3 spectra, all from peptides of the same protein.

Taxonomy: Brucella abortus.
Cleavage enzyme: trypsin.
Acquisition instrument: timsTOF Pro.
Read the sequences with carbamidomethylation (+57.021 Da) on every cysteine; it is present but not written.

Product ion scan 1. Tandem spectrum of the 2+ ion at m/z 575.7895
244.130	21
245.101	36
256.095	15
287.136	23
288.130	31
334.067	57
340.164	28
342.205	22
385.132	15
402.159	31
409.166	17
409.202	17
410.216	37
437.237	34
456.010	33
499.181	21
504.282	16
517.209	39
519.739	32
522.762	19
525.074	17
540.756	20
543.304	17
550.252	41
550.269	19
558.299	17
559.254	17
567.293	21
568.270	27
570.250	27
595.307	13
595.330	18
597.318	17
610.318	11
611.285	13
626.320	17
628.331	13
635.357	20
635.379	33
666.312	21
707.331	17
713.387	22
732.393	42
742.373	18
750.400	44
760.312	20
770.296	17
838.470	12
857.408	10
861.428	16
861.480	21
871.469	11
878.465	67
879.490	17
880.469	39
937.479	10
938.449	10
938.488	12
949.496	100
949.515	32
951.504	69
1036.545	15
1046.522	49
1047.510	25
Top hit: NSAQDLLDKF, probability 99%
Assigned peaks:
ion	m/z
b3-NH3	256.095
SAQ internal	287.136
DLL internal	342.205
SAQD internal	402.159
y3	409.202
b5-NH3	499.181
y4-H2O	504.282
b6-H2O	611.285
y5	635.379
y6-H2O	732.393
b7	742.373
y6	750.400
b8	857.408
y7-NH3	861.428
y7	878.465
y8	949.496
y9	1036.545

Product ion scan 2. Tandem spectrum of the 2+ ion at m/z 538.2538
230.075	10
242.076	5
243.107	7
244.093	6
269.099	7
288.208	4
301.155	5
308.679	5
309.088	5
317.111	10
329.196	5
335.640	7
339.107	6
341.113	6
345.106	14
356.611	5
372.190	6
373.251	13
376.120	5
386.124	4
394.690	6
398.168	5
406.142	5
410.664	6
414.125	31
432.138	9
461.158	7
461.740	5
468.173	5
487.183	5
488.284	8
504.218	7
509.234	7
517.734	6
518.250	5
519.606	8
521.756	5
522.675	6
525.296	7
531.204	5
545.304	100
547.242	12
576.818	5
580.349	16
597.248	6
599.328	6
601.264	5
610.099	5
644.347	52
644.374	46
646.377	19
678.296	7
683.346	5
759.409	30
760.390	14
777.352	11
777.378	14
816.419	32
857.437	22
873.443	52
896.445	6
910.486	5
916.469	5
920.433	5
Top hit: SDGGDVGDVVR, probability 99%
Assigned peaks:
ion	m/z
DGG internal	230.075
b3-H2O	242.076
b4	317.111
DGGD internal	345.106
y3	373.251
b5-H2O	414.125
b5	432.138
y4	488.284
b6	531.204
y5	545.304
y6	644.374
y7	759.409
y8	816.419
y9	873.443

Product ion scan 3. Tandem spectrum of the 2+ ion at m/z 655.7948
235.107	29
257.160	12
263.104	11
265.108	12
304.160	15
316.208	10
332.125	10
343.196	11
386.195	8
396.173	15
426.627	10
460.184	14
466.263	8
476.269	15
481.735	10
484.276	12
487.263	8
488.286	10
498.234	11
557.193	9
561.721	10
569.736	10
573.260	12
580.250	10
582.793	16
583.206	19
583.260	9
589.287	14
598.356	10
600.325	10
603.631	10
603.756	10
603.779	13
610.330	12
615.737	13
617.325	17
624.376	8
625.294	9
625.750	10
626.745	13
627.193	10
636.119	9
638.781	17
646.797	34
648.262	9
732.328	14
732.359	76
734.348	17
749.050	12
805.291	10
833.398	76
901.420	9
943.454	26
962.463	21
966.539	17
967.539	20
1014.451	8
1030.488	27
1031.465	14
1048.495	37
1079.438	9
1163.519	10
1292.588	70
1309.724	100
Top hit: FDSQTDEDVVR, probability 99%
Assigned peaks:
ion	m/z
a2	235.107
y2-NH3	257.160
b2	263.104
b3-H2O	332.125
b4-H2O	460.184
y4	488.286
y10-H2O(2+)	573.260
y5	617.325
prec-H2O(2+)	646.797
y6	732.359
b7-H2O	805.291
y7	833.398
y8-H2O	943.454
y9-H2O	1030.488
y9-NH3	1031.465
y9	1048.495
y10	1163.519

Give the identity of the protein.
Uncharacterized protein (BruAb1_0739, Q57E21).

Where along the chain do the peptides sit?
SDGGDVGDVVR (12-22), FDSQTDEDVVR (40-50), NSAQDLLDKF (187-196).

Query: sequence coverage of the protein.
Coverage = 32/196 residues = 16%.